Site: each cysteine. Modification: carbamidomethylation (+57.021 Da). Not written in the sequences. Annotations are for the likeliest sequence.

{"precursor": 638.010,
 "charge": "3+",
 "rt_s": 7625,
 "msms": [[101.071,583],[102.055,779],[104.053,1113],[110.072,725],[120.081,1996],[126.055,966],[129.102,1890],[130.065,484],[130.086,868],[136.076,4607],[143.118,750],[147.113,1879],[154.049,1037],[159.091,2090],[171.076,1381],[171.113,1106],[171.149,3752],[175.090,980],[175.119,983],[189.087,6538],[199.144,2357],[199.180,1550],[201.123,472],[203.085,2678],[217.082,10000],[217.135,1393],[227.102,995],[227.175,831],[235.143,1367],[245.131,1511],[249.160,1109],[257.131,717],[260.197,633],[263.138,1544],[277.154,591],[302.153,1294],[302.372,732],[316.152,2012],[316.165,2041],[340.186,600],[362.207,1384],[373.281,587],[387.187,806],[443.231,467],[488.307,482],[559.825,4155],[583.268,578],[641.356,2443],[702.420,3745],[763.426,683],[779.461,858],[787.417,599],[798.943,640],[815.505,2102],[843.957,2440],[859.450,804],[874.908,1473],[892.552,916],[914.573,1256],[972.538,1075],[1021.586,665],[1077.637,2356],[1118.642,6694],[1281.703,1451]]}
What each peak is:
y1 +K	147.113
y2 +L	260.197
y3 +L	373.281
y4 +D	488.307
y6 +YK	779.461
y7 +L	892.552
y8 +E	1021.586
y9 +P	1118.642
y9++	559.825
y10 +Y	1281.703
y10++	641.356
y12++ +ML	763.426
y13++ +A	798.943
b2 +SE	217.082
b3 +V	316.152
b4 +A	387.187
y1-H2O	129.102
y1-NH3	130.086
a2	189.087
int(VA-CO)	143.118
int(VA)	171.113
int(AM-CO)	175.090
int(LL-CO)	199.180
int(AM)	203.085
int(ML-CO)	217.135
int(PE)	227.102
int(LL)	227.175
int(ML)	245.131
int(LY-CO)	249.160
int(LY)	277.154
int(VAM)	302.153
int(AML)	316.165
int(PEL)	340.186
imm. E	102.055
imm. M	104.053
imm. Y	136.076
Possible peptides:
#1 SEVAMLYPELYKDLLK (very strong)
Modifications: none
Monoisotopic mass: 1911.0063 Da
Matched intensity: 63%
Observed mass: 1911.008 Da
Order not fixed by the main ion series: S1-E2, M5-L6, Y11-K12

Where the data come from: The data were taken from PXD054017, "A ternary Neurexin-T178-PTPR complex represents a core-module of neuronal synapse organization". The study's record names Mus musculus and Rattus norvegicus. Experimental condition: material: brain membrane fraction; treatment: none (input membranes); method: Q Exactive HF-X, HCD top25. For digestion, trypsin was used. Fragmentation type: HCD.